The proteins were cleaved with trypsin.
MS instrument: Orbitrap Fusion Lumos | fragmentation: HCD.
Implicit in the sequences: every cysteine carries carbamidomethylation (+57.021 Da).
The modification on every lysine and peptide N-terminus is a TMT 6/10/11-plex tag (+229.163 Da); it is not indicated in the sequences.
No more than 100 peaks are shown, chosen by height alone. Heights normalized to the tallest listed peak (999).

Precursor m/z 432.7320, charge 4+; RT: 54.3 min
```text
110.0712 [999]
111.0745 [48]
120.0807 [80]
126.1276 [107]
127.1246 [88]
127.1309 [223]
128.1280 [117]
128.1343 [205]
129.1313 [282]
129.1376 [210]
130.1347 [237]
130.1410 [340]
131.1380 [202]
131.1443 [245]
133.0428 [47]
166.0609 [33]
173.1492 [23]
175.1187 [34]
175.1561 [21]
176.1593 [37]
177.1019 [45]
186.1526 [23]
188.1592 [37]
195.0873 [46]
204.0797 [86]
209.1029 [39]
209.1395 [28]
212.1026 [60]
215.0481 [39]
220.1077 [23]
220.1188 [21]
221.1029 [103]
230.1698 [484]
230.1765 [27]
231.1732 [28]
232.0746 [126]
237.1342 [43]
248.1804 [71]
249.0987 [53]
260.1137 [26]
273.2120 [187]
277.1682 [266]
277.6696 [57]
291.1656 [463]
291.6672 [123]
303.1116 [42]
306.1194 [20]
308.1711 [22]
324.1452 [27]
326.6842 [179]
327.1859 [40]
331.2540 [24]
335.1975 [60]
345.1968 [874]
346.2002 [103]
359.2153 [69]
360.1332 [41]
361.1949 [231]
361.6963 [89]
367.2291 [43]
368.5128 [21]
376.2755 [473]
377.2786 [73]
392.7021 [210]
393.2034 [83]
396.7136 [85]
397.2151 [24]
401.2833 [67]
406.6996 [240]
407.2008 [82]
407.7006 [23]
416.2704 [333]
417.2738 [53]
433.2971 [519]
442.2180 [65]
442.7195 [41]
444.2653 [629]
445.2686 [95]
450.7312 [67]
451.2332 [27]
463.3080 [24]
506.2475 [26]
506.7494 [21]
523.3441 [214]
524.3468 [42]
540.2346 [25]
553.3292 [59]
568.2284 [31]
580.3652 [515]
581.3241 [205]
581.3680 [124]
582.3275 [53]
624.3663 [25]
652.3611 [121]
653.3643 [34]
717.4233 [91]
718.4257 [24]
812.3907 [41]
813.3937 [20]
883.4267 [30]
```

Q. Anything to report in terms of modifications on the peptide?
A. Nope.

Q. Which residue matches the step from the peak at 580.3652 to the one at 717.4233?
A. The separation is 137.0581, consistent with histidine (H) at residue mass 137.0589.

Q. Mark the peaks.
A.
  110.07 imm. H
  111.07 imm. H M+1
  120.08 imm. F
  126.13 reporter
  127.12 reporter
  127.13 reporter
  128.13 reporter
  128.13 reporter
  129.13 reporter
  129.14 reporter
  130.13 reporter
  130.14 reporter
  131.14 reporter
  131.14 reporter
  133.04 imm. C(cam)
  195.09 int(HG)
  204.08 int(AC-CO)
  209.10 int(HA)
  209.14 int(VH-CO)
  230.17 cleaved tag
  231.17 cleaved tag M+1
  232.07 int(AC)
  237.13 int(VH)
  291.17 b3^2
  291.67 b3^2 M+1
  303.11 int(ACA)
  308.17 int(VHA)
  326.68 b4^2
  327.19 b4^2 M+1
  345.20 b1
  346.20 b1 M+1
  359.22 y4^2
  360.13 int(CAQ)
  376.28 y1
  377.28 y1 M+1
  406.70 b5^2
  407.20 b5^2 M+1
  407.70 b5^2 M+2
  416.27 a2
  417.27 a2 M+1
  442.22 b6^2
  442.72 b6^2 M+1
  444.27 b2
  445.27 b2 M+1
  506.25 b7^2
  506.75 b7^2 M+1
  523.34 y2
  524.35 y2 M+1
  553.33 a3
  580.37 y3
  581.32 b3
  581.37 y3 M+1
  582.33 b3 M+1
  624.37 a4
  652.36 b4
  653.36 b4 M+1
  717.42 y4
  718.43 y4 M+1
  812.39 b5
  813.39 b5 M+1
  883.43 b6

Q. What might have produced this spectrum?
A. DVHACAQHGFK
Estimated confidence: confident
Alternatives: nothing close

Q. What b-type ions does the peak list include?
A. b1, b2, b3, b4, b5, b6 and b7.